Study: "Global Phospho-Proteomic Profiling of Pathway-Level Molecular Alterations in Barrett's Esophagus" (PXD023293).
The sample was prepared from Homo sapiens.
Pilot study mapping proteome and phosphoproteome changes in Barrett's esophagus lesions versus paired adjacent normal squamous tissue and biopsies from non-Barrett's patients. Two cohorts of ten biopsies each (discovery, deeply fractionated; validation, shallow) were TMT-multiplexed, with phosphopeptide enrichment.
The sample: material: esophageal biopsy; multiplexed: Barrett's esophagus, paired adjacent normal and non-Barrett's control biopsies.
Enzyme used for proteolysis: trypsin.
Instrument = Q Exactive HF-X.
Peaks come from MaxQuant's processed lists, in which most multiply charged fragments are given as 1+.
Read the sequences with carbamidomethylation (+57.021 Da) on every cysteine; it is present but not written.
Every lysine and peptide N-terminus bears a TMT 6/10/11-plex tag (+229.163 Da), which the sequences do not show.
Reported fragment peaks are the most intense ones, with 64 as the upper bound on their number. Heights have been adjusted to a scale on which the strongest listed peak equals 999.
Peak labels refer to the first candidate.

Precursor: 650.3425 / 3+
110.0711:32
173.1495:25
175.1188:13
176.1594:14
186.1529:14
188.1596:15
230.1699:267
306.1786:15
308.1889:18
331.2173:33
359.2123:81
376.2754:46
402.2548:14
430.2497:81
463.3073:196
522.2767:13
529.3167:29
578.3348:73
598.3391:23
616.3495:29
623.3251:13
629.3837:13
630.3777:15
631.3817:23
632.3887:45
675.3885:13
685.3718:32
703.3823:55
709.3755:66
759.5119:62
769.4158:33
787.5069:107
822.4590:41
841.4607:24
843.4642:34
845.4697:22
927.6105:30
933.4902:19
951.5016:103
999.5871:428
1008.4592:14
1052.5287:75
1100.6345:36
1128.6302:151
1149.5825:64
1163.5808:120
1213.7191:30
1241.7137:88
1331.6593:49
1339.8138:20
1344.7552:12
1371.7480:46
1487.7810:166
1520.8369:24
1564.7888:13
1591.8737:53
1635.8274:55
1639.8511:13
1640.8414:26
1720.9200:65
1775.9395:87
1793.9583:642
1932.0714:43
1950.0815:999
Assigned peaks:
175.12,y(1) +R
769.42,y(6)
1052.53,y(9) +PAD
1149.58,y(10) +P
359.21,b(1) +E
430.25,b(2) +A
529.32,b(3) +V
616.35,b(4) +S
703.38,b(5) +S
598.34,b(4)-H2O
685.37,b(5)-H2O
331.22,a(1)
402.25,a(2)
675.39,a(5)
110.07,imm H
230.17,whole tag
Top hit: EAVSSPPPADLCHALR
Certainty: 0.90
Molecular formula: C81[13C]4H138N23[15N]O26S
Error: +0.9 ppm
Share of listed intensity explained: 17%
Bond coverage: 9 of 15
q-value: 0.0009
Source protein: Elongation factor 1-beta (EEF1B2, P24534)
Protein's organism: Homo sapiens
Neutral mass: 1948.006 Da
Peptide ends: one end was not made by the enzyme
Order not shown by the fragments: P8-D10, L11-L15